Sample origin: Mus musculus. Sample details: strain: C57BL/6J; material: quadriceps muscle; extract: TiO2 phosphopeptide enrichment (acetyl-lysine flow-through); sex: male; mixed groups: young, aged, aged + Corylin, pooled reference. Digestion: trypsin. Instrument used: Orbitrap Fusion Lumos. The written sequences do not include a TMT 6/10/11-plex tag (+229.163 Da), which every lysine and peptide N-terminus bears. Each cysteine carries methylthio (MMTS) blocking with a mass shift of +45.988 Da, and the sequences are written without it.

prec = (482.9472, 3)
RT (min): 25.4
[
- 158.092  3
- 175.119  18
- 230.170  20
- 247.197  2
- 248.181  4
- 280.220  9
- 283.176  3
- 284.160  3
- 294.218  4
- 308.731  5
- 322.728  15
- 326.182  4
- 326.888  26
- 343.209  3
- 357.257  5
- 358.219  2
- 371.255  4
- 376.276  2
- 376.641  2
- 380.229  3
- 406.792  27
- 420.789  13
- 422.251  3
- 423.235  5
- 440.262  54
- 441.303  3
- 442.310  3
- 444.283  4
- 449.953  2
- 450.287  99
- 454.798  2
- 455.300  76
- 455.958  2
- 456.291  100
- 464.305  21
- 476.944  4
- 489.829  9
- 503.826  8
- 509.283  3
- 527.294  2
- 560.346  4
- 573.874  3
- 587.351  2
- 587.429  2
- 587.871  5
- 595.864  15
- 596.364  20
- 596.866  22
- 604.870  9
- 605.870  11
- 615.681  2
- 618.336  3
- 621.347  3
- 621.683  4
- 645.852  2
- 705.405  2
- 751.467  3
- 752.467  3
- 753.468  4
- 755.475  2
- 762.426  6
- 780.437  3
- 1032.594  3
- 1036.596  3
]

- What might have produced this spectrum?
  * KGPVS[Phospho]PPAR - very high

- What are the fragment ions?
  {"y1-NH3": 158.09, "y1": 175.12, "intact tag": 230.17, "b1(2+)": 294.22, "b2(2+)": 322.73, "y3-NH3": 326.18, "y3": 343.21, "b3(2+)": 371.26, "b4(2+)": 420.79, "y4-H2O": 422.25, "y4-NH3": 423.24, "y4": 440.26, "precursor-H3PO4(3+)": 450.29, "b5-H3PO4(2+)": 455.30, "precursor-H2O(3+)": 476.94, "b6-H3PO4(2+)": 503.83, "y5-H3PO4": 509.28, "b1": 587.43, "b8-H3PO4(2+)": 587.87, "y7-H3PO4": 705.41, "y8-H3PO4": 762.43}